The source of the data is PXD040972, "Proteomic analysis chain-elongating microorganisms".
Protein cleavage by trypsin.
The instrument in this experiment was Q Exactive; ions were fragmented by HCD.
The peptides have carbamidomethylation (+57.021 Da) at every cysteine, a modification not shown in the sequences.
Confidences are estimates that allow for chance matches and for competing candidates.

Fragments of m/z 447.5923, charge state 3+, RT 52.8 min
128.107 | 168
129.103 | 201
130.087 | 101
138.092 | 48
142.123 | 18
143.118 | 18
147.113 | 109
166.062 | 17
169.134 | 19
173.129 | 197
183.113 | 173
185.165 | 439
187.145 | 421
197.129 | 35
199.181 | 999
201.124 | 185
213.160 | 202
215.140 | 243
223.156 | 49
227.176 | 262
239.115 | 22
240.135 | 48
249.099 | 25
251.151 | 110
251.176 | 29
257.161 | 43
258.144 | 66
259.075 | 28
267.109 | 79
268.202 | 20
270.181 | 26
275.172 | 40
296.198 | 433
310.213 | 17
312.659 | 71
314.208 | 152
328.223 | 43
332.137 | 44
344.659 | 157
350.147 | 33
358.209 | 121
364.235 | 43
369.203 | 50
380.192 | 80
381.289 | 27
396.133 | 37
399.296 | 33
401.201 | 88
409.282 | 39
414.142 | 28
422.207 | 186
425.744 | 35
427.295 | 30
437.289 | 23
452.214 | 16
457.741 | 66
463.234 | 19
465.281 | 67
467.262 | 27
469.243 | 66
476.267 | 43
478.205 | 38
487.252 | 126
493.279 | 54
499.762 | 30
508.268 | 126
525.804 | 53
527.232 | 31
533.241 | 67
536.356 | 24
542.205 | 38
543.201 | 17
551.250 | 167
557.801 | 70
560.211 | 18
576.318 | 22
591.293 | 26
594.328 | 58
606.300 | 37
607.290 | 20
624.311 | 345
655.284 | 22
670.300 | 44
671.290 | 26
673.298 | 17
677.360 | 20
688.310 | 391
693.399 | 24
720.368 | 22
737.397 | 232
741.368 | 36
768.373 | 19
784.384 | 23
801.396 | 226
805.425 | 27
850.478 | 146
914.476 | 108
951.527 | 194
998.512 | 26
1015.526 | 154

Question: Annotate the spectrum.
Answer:
147.113: y1 +K
275.172: y2 +Q
138.092: y2 2+
422.207: y3 +M(+15.99)
551.250: y4 +E
688.310: y5 +H
344.659: y5 2+
801.396: y6 +L
401.201: y6 2+
914.476: y7 +L
457.741: y7 2+
1015.526: y8 +T
508.268: y8 2+
557.801: y9 2+ +V
227.176: b2 +IL
427.295: b4 +VT
129.103: y1-H2O
130.087: y1-NH3
257.161: y2-H2O
258.144: y2-NH3
358.209: y3-CH4SO
487.252: y4-CH4SO
533.241: y4-H2O
624.311: y5-CH4SO
670.300: y5-H2O
671.290: y5-NH3
312.659: y5-CH4SO 2+
737.397: y6-CH4SO
369.203: y6-CH4SO 2+
850.478: y7-CH4SO
425.744: y7-CH4SO 2+
951.527: y8-CH4SO
476.267: y8-CH4SO 2+
525.804: y9-CH4SO 2+
409.282: b4-H2O
199.181: a2
399.296: a4
296.198: internal LVT-H2O
310.213: internal TLL-H2O
314.208: internal LVT
328.223: internal TLL
364.235: internal LLH
380.192: internal LHE
396.133: internal HEM(+15.99)-H2O
414.142: internal HEM(+15.99)
465.281: internal TLLH
493.279: internal LLHE
527.232: internal LHEM(+15.99)
542.205: internal HEM(+15.99)Q

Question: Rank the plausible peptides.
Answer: ILVTLLHEM(+15.99)QK
Estimated confidence: 99%
Close rivals: nothing close

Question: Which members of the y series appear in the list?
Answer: y1, y2, y3, y4, y5, y6, y7, y8 and y9.

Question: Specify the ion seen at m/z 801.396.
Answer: m/z 801.396 is labelled y6, which refers to the last 6 residues (LHEMQK), charge 1+.

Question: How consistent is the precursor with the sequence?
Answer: Using the theoretical m/z of 447.5917, one obtains an error of +1.3 ppm.